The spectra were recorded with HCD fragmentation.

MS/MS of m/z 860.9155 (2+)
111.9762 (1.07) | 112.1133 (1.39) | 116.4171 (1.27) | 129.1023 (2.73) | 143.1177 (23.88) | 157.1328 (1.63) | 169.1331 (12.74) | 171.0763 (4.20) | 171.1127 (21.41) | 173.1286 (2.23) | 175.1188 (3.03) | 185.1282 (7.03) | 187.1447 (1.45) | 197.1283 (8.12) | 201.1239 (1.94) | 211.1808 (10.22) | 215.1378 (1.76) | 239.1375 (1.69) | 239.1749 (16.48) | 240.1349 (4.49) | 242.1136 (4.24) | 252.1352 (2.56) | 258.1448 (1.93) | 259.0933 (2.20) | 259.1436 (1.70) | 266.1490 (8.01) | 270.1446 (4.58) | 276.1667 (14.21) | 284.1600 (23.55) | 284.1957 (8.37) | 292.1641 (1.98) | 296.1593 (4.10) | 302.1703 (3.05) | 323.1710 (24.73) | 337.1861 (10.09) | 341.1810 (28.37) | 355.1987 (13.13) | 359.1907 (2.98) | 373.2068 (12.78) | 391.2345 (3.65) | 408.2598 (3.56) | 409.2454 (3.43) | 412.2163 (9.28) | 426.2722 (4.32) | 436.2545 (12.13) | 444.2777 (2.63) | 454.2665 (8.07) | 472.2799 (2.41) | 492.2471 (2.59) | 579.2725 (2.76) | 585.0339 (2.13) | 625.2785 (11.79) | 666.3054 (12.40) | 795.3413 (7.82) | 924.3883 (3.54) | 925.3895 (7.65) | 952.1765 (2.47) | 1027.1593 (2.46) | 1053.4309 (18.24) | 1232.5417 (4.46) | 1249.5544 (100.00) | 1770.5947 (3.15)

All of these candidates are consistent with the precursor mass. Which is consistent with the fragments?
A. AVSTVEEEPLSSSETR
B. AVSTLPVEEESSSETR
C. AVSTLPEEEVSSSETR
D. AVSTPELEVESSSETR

Option: B; peptide: AVSTLPVEEESSSETR.

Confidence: very strong, 99%
Peak annotations:
* 175.1188 = y1
* 276.1667 = y2
* 579.2725 = y5
* 666.3054 = y6
* 795.3413 = y7
* 924.3883 = y8
* 1053.4309 = y9
* 1249.5544 = y11
* 625.2785 = y11++
* 171.1127 = b2
* 258.1448 = b3
* 359.1907 = b4
* 472.2799 = b5
* 240.1349 = b3-H2O
* 341.1810 = b4-H2O
* 454.2665 = b5-H2O
* 143.1177 = a2
* 444.2777 = a5
* 169.1331 = internal-PV-CO
* 187.1447 = internal-TL-CO
* 197.1283 = internal-PV
* 215.1378 = internal-TL
* 259.0933 = internal-EE
* 284.1600 = internal-STL-H2O
* 302.1703 = internal-STL